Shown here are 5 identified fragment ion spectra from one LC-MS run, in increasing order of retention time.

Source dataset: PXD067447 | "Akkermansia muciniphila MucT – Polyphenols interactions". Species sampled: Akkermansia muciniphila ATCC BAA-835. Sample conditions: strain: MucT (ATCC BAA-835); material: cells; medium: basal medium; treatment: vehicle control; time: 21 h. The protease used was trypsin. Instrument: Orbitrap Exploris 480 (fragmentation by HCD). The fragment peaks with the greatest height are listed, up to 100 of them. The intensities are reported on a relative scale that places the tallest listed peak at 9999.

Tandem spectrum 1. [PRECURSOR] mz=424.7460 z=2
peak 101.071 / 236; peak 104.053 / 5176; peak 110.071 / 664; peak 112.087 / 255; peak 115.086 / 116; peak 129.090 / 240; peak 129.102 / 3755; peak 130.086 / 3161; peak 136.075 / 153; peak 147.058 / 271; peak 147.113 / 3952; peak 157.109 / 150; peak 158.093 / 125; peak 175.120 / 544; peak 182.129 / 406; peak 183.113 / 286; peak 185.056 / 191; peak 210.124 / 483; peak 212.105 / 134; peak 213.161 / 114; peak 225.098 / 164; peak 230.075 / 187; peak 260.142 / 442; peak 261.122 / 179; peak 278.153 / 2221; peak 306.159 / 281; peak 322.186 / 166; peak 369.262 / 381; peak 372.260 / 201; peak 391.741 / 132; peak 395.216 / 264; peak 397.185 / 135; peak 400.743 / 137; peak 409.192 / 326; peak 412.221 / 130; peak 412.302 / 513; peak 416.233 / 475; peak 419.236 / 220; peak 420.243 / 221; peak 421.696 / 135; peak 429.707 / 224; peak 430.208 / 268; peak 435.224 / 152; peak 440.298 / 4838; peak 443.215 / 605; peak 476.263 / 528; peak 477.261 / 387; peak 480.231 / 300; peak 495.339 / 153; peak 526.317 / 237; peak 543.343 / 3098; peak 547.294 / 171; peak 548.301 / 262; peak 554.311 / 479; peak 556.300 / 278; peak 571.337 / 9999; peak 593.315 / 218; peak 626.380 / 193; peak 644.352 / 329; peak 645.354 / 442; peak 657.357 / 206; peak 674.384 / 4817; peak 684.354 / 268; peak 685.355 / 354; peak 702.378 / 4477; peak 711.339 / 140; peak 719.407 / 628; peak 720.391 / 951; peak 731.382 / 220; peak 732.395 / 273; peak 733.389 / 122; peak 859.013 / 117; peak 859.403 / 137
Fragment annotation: 104.053 imm. M, 112.087 imm. R-17, 129.102 y1-18, 130.086 y1-17, 147.113 y1, 213.161 int. VL, 260.142 y2-18, 278.153 y2, 369.262 b3, 409.192 y3, 412.302 a4, 416.233 precursor-17^2, 440.298 b4, 480.231 y4, 543.343 a5, 554.311 b5-17, 571.337 b5, 593.315 y5, 674.384 a6, 685.355 b6-17, 702.378 b6
Shortlist:
* RVLAMMK | 99%
PTMs: none; Matched intensity: 78%; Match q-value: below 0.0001; Neutral mass: 847.477 Da; Order not shown by the fragments: R1-V2

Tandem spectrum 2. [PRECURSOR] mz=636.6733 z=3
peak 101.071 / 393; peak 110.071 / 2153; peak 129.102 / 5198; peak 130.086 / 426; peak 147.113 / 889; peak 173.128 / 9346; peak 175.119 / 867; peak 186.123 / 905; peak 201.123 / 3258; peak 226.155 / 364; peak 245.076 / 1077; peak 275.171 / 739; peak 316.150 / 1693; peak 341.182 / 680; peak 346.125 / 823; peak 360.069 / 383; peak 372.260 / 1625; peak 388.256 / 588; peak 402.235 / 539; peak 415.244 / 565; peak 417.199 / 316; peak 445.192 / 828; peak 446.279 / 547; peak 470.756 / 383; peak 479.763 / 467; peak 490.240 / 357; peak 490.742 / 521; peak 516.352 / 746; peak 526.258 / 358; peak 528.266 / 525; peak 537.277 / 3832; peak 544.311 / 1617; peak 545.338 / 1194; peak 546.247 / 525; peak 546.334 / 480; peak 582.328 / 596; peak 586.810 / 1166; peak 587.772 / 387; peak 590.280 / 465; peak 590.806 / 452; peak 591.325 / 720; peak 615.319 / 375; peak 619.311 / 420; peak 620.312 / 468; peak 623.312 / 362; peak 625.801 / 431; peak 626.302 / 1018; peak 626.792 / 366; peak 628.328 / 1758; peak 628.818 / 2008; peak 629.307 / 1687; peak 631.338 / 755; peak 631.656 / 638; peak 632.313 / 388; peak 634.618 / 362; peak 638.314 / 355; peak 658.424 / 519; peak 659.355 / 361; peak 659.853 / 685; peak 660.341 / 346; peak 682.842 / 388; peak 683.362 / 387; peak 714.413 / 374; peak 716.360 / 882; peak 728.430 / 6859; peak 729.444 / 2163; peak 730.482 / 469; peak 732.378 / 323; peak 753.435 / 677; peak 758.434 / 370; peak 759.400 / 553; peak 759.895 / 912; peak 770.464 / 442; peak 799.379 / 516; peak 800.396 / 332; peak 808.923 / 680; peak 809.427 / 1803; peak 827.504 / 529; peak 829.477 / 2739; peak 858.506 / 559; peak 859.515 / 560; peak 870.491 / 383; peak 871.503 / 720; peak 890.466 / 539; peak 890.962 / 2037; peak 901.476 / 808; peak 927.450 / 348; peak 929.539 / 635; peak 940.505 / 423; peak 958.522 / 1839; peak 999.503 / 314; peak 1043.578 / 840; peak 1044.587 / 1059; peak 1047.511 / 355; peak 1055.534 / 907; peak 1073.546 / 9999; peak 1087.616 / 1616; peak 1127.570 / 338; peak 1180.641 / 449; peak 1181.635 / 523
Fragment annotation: 110.071 imm. H, 175.119 y1, 446.279 y4, 490.240 b8^2, 545.338 y5, 590.280 b10^2, 625.801 b11^2, 658.424 y6, 659.355 y12^2, 759.400 y14^2, 759.895 y14^2 iso1, 808.923 y15^2, 858.506 y8, 859.515 y8 iso1, 890.466 y16^2, 929.539 y9, 1043.578 y10, 1044.587 y10 iso1, 1180.641 y11, 1181.635 y11 iso1
Shortlist:
* KYVAEHHNAEAIVISAR | 90%
PTMs: none; Matched intensity: 13%; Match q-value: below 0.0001; Neutral mass: 1906.998 Da; Order not shown by the fragments: A4-E5, I14-A16

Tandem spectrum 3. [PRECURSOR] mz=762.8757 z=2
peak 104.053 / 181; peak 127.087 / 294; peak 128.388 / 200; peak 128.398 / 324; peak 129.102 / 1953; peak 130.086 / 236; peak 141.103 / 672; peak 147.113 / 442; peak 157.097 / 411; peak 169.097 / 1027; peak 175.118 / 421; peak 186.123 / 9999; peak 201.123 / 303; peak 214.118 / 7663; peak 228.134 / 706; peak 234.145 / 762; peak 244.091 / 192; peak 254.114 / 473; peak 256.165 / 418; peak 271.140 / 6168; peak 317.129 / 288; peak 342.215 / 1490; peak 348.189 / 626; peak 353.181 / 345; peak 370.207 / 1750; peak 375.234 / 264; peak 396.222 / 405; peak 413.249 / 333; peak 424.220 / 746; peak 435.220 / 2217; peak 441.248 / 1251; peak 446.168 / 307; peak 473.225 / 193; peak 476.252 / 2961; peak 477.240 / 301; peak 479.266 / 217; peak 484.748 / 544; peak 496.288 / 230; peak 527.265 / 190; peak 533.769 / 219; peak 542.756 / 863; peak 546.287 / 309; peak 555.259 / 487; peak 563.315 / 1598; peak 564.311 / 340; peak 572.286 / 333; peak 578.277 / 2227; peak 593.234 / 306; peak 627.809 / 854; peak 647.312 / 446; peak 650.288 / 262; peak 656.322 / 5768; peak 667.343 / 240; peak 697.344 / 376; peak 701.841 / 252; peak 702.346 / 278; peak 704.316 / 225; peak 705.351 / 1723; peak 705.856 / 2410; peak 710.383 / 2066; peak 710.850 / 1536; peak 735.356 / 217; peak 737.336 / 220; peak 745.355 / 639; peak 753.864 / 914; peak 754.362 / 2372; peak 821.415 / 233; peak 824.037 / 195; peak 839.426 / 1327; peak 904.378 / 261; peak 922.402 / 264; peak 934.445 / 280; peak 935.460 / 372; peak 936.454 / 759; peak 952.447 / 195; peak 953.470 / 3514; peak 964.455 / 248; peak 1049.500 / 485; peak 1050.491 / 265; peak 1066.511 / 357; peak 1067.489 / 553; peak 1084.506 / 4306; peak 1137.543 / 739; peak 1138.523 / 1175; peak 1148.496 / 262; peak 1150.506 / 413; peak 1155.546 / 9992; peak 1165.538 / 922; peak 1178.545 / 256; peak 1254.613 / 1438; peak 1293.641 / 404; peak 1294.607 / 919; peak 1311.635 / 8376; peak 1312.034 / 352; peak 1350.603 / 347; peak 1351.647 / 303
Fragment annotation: 104.053 imm. M, 129.102 y1-18, 130.086 y1-17, 147.113 y1, 157.097 int. VG, 186.123 a2, 214.118 b2, 228.134 int. GVA, 234.145 y2, 244.091 int. NE, 254.114 b3-17, 256.165 int. VGV, 271.140 b3, 317.129 int. AMN, 342.215 a4, 348.189 y3, 353.181 b4-17, 370.207 b4, 413.249 a5, 424.220 b5-17, 435.220 y4, 441.248 b5, 446.168 int. AMNE, 477.240 y8^2, 542.756 y9^2, 546.287 y5-17, 555.259 b6-17, 563.315 y5, 572.286 b6, 578.277 y10^2, 627.809 y11^2, 647.312 y12-18^2, 656.322 y12^2, 697.344 y13-17^2, 705.856 y13^2, 710.383 y6, 754.362 precursor-17^2, 821.415 y7-18, 839.426 y7, 935.460 y8-18, 953.470 y8, 1067.489 y9-17, 1084.506 y9, 1137.543 y10-18, 1138.523 y10-17, 1155.546 y10, 1254.613 y11, 1294.607 y12-17, 1311.635 y12
Shortlist:
* NVGVAMNEFKSNSK | 99%
PTMs: none; Matched intensity: 81%; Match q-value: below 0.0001; Neutral mass: 1523.737 Da; Order not shown by the fragments: none

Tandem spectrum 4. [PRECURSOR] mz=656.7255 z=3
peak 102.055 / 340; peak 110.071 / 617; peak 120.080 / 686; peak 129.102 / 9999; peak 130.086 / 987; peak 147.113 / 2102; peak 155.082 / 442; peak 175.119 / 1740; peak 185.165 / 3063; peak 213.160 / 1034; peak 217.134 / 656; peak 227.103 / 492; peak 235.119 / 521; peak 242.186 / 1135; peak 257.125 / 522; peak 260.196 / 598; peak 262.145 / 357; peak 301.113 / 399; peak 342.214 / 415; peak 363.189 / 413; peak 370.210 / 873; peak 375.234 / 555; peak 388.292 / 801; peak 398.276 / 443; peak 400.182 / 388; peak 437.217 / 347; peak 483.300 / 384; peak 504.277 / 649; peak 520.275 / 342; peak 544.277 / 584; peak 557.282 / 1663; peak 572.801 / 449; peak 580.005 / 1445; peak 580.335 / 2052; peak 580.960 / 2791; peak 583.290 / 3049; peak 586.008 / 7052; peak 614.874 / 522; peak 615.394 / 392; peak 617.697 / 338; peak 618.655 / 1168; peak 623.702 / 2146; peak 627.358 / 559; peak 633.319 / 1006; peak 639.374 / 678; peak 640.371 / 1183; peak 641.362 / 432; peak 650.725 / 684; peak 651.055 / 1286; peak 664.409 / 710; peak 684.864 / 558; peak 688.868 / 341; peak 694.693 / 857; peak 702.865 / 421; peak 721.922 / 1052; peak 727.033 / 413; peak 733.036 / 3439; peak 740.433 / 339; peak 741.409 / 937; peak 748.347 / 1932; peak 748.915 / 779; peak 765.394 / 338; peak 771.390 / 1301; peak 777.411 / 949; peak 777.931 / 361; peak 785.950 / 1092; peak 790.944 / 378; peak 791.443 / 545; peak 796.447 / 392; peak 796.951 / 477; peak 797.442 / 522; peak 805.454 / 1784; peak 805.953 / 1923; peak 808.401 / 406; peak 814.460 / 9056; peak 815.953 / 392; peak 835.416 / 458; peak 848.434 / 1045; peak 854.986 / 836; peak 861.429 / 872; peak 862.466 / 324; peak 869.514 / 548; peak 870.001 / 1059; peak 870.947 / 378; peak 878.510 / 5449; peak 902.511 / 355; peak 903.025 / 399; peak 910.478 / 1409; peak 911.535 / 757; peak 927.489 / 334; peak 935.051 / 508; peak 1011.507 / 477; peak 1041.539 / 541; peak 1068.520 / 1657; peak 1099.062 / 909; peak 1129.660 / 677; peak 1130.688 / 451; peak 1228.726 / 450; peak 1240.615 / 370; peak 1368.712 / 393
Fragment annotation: 129.102 y1-18, 130.086 y1-17, 147.113 y1, 185.165 a2, 213.160 b2, 242.186 y2-18, 260.196 y2, 301.113 int. GQD, 388.292 y3, 398.276 b4, 400.182 int. GQDV, 586.008 y16^3, 614.874 y11^2, 623.702 y17^3, 641.362 b6, 650.725 precursor-18^3, 651.055 precursor-17^3, 664.409 y12^2, 721.922 y13^2, 740.433 b7, 785.950 y14^2, 790.944 b15^2, 791.443 b15^2 iso1, 805.454 y15-18^2, 805.953 y15-17^2, 814.460 y15^2, 854.986 b16^2, 870.001 y16-17^2, 878.510 y16^2, 903.025 b17-17^2, 911.535 b17^2, 935.051 y17^2, 1129.660 y10, 1228.726 y11
Shortlist:
* VLKGQDVVNSIVRGDKIK | 99%
PTMs: none; Matched intensity: 53%; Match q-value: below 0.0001; Neutral mass: 1967.155 Da; Order not shown by the fragments: N9-D15
Probable co-eluting peptide: ERVPSGMHARPSVHQALLDDPELDEEISR (5+, m/z 657.53): 175.119 y1, 375.234 y3, 504.277 y4, 633.319 y5, 748.347 y6, 861.429 y7

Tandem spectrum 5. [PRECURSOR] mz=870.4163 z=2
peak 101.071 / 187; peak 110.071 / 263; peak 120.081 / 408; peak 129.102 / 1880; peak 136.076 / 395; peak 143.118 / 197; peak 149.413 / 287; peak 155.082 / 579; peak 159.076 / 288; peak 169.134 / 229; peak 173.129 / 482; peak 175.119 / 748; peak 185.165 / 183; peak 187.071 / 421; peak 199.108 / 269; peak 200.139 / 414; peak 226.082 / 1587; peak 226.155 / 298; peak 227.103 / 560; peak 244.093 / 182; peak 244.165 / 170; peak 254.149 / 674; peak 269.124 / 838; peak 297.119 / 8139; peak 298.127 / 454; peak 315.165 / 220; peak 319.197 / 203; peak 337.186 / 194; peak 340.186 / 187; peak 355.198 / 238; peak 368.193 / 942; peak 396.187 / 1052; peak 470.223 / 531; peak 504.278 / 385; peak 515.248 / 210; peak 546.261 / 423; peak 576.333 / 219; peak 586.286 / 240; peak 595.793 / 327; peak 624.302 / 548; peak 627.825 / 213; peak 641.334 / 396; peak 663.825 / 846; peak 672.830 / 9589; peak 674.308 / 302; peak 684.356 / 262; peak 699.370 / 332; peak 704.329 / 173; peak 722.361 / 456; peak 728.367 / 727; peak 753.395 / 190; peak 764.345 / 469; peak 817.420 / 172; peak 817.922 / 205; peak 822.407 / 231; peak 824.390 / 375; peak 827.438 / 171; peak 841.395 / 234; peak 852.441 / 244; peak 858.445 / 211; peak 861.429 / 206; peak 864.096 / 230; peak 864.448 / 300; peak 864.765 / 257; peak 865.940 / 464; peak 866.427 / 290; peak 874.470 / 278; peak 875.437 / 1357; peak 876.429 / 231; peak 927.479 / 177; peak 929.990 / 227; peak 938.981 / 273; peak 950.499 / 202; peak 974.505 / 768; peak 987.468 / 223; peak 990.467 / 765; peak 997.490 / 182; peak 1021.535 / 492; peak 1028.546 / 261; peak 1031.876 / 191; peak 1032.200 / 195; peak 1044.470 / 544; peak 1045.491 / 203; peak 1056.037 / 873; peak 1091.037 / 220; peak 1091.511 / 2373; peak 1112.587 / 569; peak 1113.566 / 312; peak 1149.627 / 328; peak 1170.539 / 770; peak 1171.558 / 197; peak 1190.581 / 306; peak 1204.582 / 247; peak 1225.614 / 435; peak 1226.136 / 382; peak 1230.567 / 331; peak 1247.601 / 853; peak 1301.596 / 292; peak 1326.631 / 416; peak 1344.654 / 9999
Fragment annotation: 136.076 imm. Y, 175.119 y1, 185.165 a2, 515.248 y5-18, 586.286 y6-18, 753.395 b7, 764.345 y14^2, 824.390 y8, 861.429 precursor-18^2, 987.468 y9, 1044.470 y10, 1230.567 y11, 1301.596 y12
Shortlist:
* LVPEAWGYGYATEGAR | 90%
PTMs: none; Matched intensity: 6%; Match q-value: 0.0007; Neutral mass: 1738.818 Da; Order not shown by the fragments: L1-V2, P3-E4, G9-A15